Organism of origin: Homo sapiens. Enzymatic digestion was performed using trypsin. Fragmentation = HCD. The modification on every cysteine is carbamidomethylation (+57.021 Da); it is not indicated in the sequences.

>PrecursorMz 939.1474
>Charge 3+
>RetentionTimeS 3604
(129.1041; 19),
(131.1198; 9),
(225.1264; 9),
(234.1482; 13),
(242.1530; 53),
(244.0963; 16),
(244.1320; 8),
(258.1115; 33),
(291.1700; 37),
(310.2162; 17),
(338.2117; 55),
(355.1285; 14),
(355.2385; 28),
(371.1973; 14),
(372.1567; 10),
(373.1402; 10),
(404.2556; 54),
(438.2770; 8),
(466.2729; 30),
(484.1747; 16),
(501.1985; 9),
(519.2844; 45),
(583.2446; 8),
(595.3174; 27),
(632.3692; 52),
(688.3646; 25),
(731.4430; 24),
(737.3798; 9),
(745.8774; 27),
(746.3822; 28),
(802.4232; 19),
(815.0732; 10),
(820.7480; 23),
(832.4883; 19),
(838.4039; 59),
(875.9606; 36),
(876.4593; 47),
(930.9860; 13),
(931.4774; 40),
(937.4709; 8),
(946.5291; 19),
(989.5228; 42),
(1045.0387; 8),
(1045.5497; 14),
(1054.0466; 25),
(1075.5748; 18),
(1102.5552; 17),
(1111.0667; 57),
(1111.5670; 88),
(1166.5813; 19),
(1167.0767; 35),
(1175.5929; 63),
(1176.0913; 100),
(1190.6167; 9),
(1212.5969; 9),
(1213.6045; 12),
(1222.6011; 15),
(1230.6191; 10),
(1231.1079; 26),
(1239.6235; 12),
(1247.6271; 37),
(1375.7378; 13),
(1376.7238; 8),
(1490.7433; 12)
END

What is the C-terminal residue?
K, that is, lysine.

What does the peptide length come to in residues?
It contains 25 residues.

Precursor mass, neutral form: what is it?
2814.420 Da = 3 × (m/z − 1.00728).

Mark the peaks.
234.1482 y2 +SK, 291.1700 y3 +G, 404.2556 y4 +L, 519.2844 y5 +D, 632.3692 y6 +I, 731.4430 y7 +V, 832.4883 y8 +T, 946.5291 y9 +N, 1075.5748 y10 +E, 1190.6167 y11 +D, 1247.6271 y12 +G, 1375.7378 y13 +K, 688.3646 y13++, 1490.7433 y14 +D, 745.8774 y14++, 802.4232 y15++ +L, 875.9606 y16++ +F, 989.5228 y18++ +VQ, 1054.0466 y19++ +E, 1111.0667 y20++ +N, 1175.5929 y21++ +E, 1239.6235 y22++ +Q, 225.1264 b2 +[Gln->pyro-Glu]-QL, 338.2117 b3 +L, 466.2729 b4 +Q, 595.3174 b5 +E, 838.4039 b7 +NE, 937.4709 b8 +V, 1212.5969 b10 +QF, 129.1041 y1-H2O, 930.9860 y17-H2O++, 931.4774 y17-NH3++, 1045.0387 y19-H2O++, 1102.5552 y20-NH3++, 1166.5813 y21-H2O++, 1167.0767 y21-NH3++, 1230.6191 y22-H2O++, 1231.1079 y22-NH3++, 310.2162 a3, 438.2770 a4, 242.1530 int. LQ, 244.0963 int. EN, 244.1320 int. DK, 258.1115 int. QE, 355.1285 int. ENE-H2O, 355.2385 int. LLQ, 371.1973 int. LQE, 372.1567 int. QEN, 373.1402 int. ENE, 501.1985 int. QENE, 746.3822 y14++ 13C, 876.4593 y16++ 13C, 1045.5497 y19-H2O++ 13C, 1111.5670 y20++ 13C, 1176.0913 y21++ 13C, 1213.6045 b10 13C

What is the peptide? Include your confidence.
[Gln->pyro-Glu]-QLLQENEVQFLDKGDENTVIDLGSK
Est. probability: 99%
Other contenders: nothing close

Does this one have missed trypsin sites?
The number of missed sites is 1: after K13.

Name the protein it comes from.
Fibrinogen-like protein 1 (FGL1, Q08830), residues 53 to 77.

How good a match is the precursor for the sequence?
The error is +10.0 ppm relative to the theoretical m/z of 939.1381.

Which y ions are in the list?
y2, y3, y4, y5, y6, y7, y8, y9, y10, y11, y12, y13, y14, y15, y16, y18, y19, y20, y21 and y22.